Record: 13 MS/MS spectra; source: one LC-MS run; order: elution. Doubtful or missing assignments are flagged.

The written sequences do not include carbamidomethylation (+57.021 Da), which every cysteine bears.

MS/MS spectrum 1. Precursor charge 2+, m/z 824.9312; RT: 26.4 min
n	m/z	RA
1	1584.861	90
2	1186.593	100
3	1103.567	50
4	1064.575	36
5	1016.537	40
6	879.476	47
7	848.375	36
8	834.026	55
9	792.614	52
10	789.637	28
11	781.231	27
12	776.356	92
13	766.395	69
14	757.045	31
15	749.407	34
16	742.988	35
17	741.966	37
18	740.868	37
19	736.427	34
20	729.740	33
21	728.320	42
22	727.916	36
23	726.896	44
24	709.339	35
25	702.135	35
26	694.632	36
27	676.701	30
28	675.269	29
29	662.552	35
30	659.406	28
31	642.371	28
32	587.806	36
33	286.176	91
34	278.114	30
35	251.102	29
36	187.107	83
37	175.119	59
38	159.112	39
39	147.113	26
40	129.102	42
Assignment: SVVLM(+15.99)SHLGRPDGHK, firm, 99%
Protein: Phosphoglycerate kinase (PGK, P41759)
Location: 56-70
Peak assignments:
* 129.102 = y1-H2O
* 147.113 = y1
* 159.112 = a2
* 187.107 = b2
* 286.176 = b3
* 766.395 = y7
* 879.476 = y8
* 1016.537 = y9
* 1103.567 = y10

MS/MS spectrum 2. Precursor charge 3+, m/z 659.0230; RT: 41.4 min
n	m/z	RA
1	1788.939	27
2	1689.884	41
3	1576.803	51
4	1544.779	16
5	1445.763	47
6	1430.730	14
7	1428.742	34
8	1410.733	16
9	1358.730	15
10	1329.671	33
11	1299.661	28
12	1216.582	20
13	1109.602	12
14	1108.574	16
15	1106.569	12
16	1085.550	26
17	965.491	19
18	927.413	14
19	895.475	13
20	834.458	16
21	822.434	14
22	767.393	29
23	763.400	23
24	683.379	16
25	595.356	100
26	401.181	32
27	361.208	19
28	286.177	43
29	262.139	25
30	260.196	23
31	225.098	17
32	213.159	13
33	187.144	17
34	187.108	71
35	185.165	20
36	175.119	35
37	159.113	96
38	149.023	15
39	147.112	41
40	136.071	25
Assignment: SVVLMSHLGRPDGHKVDK, firm, 99%
Protein: Phosphoglycerate kinase (PGK, P41759)
Location: 56-73
Peak assignments:
* 147.112 = y1
* 159.113 = a2
* 185.165 = int VL-CO
* 187.108 = b2
* 213.159 = int VL
* 225.098 = int SH
* 262.139 = y2
* 286.177 = b3
* 361.208 = y3
* 683.379 = y6
* 895.475 = y8
* 1108.574 = y10
* 1358.730 = y12
* 1428.742 = y13-NH3
* 1445.763 = y13
* 1576.803 = y14
* 1689.884 = y15
* 1788.939 = y16

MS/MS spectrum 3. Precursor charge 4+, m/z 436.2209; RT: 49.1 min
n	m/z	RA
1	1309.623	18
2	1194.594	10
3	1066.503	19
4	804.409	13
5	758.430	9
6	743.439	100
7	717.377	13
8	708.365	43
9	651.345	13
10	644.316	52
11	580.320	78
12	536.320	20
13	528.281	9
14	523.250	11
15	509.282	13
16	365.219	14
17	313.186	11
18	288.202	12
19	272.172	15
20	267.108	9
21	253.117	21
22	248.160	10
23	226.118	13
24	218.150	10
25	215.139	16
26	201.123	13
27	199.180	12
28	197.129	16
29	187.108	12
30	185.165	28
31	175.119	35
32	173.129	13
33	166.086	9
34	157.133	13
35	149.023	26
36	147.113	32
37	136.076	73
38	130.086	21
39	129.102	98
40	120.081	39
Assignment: GVIVDKDFSHPQM(+15.99)PR, tentative, 60%
Peak assignments:
* 120.081 = imm(F)
* 129.102 = a2
* 175.119 = y1
* 272.172 = y2
* 523.250 = b14+++
* 580.320 = y5-CH4SO
* 644.316 = y5
* 717.377 = y6-CH4SO
* 804.409 = y7-CH4SO
* 1066.503 = y9-CH4SO
* 1194.594 = y10-CH4SO
* 1309.623 = y11-CH4SO

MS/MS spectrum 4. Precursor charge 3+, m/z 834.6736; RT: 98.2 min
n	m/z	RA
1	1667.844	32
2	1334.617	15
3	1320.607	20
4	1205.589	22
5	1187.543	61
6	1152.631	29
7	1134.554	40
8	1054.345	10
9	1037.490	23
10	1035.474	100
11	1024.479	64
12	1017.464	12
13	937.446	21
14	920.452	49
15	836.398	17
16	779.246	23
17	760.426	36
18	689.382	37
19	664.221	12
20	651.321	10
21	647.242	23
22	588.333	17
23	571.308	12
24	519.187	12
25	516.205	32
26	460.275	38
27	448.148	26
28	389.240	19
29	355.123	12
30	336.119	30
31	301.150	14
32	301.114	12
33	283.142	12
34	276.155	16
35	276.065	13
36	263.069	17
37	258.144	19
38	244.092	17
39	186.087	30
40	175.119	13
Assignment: NADM(+15.99)SEDM(+15.99)QQDAVDCATQALEK, firm, 99%
Protein: Dynein light chain (A0A3Q0KV39)
Location: 10-31
Peak assignments:
* 186.087 = b2
* 244.092 = int QD
* 258.144 = y2-H2O
* 263.069 = int DM(+15.99)
* 276.065 = int DC
* 276.155 = y2
* 283.142 = int ATQ-H2O
* 301.114 = b3
* 301.150 = int ATQ
* 389.240 = y3
* 448.148 = b4
* 460.275 = y4
* 519.187 = int DM(+15.99)QQ
* 571.308 = y5-NH3
* 588.333 = y5
* 664.221 = b6
* 689.382 = y6
* 760.426 = y7
* 779.246 = b7
* 920.452 = y8
* 1017.464 = y9-H2O
* 1035.474 = y9
* 1054.345 = b9
* 1134.554 = y10
* 1205.589 = y11
* 1320.607 = y12

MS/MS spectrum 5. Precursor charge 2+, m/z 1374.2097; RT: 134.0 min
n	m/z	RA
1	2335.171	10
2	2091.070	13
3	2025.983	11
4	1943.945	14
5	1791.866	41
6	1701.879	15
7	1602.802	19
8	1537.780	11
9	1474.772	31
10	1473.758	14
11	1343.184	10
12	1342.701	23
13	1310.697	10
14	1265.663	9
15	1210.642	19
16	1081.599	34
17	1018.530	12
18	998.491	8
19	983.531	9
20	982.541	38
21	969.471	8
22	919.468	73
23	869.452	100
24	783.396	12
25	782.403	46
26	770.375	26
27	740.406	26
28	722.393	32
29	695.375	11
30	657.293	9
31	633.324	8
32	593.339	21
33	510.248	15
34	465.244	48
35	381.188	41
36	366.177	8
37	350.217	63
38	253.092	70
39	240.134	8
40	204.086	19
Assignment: VIHDKFEIVEGLM(+15.99)TTVHSFTATQK, firm, 99%
Peak assignments:
* 253.092 = int HD
* 350.217 = b3
* 366.177 = int IHD
* 381.188 = int HDK
* 465.244 = b4
* 593.339 = b5
* 695.375 = y6
* 722.393 = b6-H2O
* 740.406 = b6
* 782.403 = y7
* 869.452 = b7
* 919.468 = y8
* 982.541 = b8
* 1018.530 = y9
* 1081.599 = b9
* 1210.642 = b10
* 1473.758 = y14-CH4SO
* 1537.780 = y14
* 1602.802 = y15-CH4SO
* 1701.879 = y16-CH4SO
* 2091.070 = y19-CH4SO

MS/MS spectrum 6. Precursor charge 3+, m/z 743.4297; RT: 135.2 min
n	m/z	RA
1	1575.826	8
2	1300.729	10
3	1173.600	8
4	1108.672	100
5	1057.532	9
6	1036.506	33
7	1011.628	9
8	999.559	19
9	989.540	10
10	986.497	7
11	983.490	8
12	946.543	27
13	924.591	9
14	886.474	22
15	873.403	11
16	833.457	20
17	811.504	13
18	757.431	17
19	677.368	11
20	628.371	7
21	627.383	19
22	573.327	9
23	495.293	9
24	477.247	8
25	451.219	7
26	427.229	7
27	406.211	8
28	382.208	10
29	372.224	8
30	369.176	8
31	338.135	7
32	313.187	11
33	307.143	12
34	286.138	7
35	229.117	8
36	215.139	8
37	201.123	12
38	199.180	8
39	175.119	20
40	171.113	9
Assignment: KVAIQLNDTHPSLAIPELLR, good, 90%
Protein: Alpha-1,4 glucan phosphorylase (A0A3Q0KNL7)
Location: 326-345
Peak assignments:
* 175.119 = y1
* 313.187 = int AIQ
* 627.383 = y5
* 811.504 = y7
* 924.591 = y8
* 1011.628 = y9
* 1108.672 = y10

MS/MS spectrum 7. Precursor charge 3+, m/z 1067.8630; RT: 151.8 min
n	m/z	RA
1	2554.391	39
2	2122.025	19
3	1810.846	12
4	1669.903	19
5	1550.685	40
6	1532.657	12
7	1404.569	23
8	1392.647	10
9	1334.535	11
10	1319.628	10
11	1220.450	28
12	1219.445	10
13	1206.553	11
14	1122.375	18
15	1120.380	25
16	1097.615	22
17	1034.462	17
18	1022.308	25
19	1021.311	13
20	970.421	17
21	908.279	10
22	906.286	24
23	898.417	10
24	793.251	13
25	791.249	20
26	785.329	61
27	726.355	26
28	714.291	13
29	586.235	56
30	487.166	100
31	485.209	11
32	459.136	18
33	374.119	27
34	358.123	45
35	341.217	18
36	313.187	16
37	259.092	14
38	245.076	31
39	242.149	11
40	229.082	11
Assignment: GGGALSAVAATHSPITFIGTGEHVEDFEQFR, tentative, 60%
Peak assignments:
* 726.355 = y5
* 970.421 = y7
* 1206.553 = y9
* 1550.685 = y13
* 1810.846 = y15
* 2122.025 = y18

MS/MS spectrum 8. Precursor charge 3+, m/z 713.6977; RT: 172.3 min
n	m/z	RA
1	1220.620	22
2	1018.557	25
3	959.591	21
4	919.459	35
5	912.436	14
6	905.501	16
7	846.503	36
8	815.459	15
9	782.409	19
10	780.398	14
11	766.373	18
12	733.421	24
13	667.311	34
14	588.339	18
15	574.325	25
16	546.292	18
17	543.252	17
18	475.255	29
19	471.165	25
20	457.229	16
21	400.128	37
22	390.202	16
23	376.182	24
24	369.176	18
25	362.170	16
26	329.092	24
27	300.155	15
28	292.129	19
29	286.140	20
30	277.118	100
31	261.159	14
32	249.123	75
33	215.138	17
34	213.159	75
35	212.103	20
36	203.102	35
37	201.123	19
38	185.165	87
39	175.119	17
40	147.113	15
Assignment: FEIVEGLMTTVHSFTATQK, good, 90%
Peak assignments:
* 147.113 = y1
* 249.123 = a2
* 277.118 = b2
* 286.140 = int VEG
* 300.155 = int EGL
* 390.202 = b3
* 782.409 = y7
* 919.459 = b8
* 1220.620 = b11

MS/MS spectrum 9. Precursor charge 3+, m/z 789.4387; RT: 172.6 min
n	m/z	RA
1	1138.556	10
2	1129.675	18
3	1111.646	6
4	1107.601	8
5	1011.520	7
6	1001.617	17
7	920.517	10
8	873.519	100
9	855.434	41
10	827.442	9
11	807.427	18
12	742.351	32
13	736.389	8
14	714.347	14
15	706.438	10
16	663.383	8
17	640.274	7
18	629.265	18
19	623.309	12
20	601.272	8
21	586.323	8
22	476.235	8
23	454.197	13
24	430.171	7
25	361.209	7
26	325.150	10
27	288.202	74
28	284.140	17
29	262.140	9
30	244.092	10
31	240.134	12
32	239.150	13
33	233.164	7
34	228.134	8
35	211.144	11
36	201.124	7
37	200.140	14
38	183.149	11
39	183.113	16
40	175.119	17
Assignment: GEGTHFIIPWVQKPIIFDIR, firm, 99%
Protein: Prohibitin (A0A5K4FC32)
Location: 51-70
Peak assignments:
* 175.119 = y1
* 183.149 = int IP-CO
* 200.140 = int VQ-CO
* 211.144 = int IP
* 228.134 = int VQ
* 244.092 = b3
* 284.140 = int PW
* 288.202 = y2
* 586.323 = int PIIFD
* 601.272 = a6
* 629.265 = b6
* 663.383 = y5
* 742.351 = b7
* 827.442 = a8
* 855.434 = b8
* 873.519 = y7
* 1001.617 = y8
* 1129.675 = y9
* 1138.556 = b10

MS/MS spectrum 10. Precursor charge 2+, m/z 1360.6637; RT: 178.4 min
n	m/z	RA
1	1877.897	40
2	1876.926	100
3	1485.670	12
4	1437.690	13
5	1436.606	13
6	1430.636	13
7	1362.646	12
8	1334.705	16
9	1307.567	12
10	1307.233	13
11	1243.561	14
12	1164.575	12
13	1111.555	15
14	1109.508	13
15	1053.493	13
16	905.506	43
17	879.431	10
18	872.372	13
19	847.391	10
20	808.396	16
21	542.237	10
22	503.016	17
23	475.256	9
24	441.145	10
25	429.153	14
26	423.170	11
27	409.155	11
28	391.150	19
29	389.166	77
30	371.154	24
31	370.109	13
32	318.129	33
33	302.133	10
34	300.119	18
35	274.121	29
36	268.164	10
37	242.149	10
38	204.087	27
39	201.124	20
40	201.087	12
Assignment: STEAIEDVPCGNICGLVGVDQFIVK, tentative, 60%
Peak assignments:
* 300.119 = b3-H2O
* 302.133 = int TEA
* 318.129 = b3
* 371.154 = b4-H2O
* 389.166 = b4
* 429.153 = int PCGN
* 542.237 = int PCGNI
* 905.506 = y8
* 1334.705 = y12

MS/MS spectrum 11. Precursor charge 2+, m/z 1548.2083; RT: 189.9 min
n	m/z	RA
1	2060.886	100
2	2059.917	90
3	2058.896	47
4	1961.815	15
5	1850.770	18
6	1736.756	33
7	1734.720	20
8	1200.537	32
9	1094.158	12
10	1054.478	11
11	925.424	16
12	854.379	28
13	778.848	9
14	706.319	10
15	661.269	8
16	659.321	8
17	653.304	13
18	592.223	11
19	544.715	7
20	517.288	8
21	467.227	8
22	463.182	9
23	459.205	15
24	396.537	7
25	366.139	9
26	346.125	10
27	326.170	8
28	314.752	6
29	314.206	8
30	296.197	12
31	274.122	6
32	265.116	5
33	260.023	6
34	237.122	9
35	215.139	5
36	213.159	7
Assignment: VLTYTDELTPIDSSCSIFQASNWYER, good, 90%
Protein: NADH dehydrogenase [ubiquinone] iron-sulfur protein 3, mitochondrial (A0A3Q0KJ51)
Location: 134-159
Peak assignments:
* 213.159 = b2
* 296.197 = b3-H2O
* 314.206 = b3
* 326.170 = int PID
* 346.125 = int TDE
* 459.205 = int TDEL
* 467.227 = y3
* 653.304 = y4
* 854.379 = y6
* 925.424 = y7
* 1200.537 = y9
* 1734.720 = y14
* 2059.917 = y17

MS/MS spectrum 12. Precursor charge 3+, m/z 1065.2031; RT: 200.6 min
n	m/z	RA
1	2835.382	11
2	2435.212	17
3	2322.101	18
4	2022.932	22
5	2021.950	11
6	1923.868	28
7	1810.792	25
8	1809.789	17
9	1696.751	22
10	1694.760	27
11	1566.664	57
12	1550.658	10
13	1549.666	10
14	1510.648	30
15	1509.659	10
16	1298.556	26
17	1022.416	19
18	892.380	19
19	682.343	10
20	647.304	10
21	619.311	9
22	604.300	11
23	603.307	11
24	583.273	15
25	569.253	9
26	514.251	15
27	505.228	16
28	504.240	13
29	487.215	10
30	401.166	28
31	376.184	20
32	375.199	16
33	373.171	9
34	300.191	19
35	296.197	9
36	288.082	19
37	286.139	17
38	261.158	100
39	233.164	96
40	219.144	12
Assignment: IFVDDGLLSLVVLDKGPDYLECEVENGGK, good, 90%
Protein: Pyruvate kinase (A0A3Q0KH21)
Location: 186-214
Peak assignments:
* 233.164 = a2
* 261.158 = b2
* 286.139 = int DGL
* 288.082 = int DDG
* 300.191 = int SLV
* 375.199 = y4
* 401.166 = int DDGL
* 487.215 = y5-NH3
* 504.240 = y5
* 603.307 = y6
* 619.311 = a6
* 647.304 = b6
* 892.380 = y8
* 1509.659 = y13
* 1549.666 = y14-NH3
* 1550.658 = y14-NH3 13C
* 1566.664 = y14
* 1694.760 = y15
* 1809.789 = y16
* 1810.792 = y16 13C
* 2021.950 = y18

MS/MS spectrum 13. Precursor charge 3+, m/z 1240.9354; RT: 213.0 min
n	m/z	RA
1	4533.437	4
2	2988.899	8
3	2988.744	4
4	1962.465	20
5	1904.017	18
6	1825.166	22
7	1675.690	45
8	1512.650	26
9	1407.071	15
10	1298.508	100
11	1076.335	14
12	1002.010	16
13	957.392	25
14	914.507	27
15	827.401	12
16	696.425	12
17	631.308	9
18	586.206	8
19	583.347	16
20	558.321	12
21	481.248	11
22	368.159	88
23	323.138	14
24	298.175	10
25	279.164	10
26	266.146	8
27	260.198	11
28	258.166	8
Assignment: GYFIQPTVFADVSDEM(+15.99)CIAKEEIFGPVQCILK, tentative, 60%
Peak assignments:
* 260.198 = y2
* 298.175 = int PTV
* 368.159 = b3
* 481.248 = b4
* 631.308 = int PTVFAD
* 914.507 = y8

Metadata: The sample analysed here came from Schistosoma mansoni. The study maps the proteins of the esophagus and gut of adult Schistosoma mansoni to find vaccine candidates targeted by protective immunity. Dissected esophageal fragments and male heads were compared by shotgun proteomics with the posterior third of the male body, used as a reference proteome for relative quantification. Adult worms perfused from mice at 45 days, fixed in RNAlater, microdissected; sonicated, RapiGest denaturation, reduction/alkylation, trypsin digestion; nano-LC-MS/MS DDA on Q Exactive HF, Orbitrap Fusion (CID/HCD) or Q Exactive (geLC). Recorded for this sample: material: male posterior third (back end); time: adult, 45 days after mouse infection; sex: male. Proteins were digested with trypsin.